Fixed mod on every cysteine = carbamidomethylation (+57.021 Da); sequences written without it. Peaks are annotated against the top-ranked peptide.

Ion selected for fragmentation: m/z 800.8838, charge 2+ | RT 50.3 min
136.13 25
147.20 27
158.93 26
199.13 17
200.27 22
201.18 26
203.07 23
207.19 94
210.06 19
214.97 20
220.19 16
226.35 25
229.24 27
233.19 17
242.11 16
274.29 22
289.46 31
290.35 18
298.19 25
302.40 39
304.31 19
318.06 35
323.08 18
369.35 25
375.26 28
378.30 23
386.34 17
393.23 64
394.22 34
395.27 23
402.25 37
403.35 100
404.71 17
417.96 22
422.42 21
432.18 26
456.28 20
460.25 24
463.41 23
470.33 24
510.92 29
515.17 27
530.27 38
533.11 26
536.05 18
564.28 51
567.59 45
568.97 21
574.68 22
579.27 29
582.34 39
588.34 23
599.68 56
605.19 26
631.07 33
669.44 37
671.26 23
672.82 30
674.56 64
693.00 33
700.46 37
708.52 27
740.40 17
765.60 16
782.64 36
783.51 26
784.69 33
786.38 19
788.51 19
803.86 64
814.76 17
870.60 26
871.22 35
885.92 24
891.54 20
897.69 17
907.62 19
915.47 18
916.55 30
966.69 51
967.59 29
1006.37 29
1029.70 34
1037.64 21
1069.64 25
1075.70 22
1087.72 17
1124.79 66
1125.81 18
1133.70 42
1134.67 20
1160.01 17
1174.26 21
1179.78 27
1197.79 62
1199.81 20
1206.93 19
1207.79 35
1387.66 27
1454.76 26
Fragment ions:
- 147.20: y1
- 289.46: y3
- 530.27: y5
- 674.56: y7
- 803.86: y8
- 966.69: y9
- 1037.64: y10
- 1124.79: y11
- 564.28: b5
- 1199.81: b11
- 1454.76: b14
- 200.27: y2-H2O
- 201.18: y2-NH3
- 460.25: b4-NH3
- 207.19: a2
- 402.25: y4 or y8 2+
- 136.13: immonium Y
- 967.59: y9 13C
- 1125.81: y11 13C
Best match: SFNQSAYEGSQLAAK (high, 99%)
Molecular formula: C69H105N19O25
Theoretical neutral mass: 1599.7529 Da
Precursor error: +0.1 ppm
Matched intensity: 25%
Cleavages seen: 9 of 14
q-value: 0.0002
Measured neutral mass: 1599.753 Da
Stretches of unproven order: S1-Q4, G9-S10

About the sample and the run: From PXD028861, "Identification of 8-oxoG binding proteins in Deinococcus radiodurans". Biological source: Deinococcus radiodurans R1 = ATCC 13939 = DSM 20539. Recorded for this sample: strain: R1 (ATCC 13939); material: whole-cell lysate; genotype: wild type; treatment: 8-oxoG-modified RNA bait; medium: TGY; time: harvested at OD600 0.8; extract: RNA affinity pull-down eluate. Digestion enzyme: trypsin. Ions fragmented via HCD. Low-resolution MS/MS; allow 0.5 m/z on fragment masses.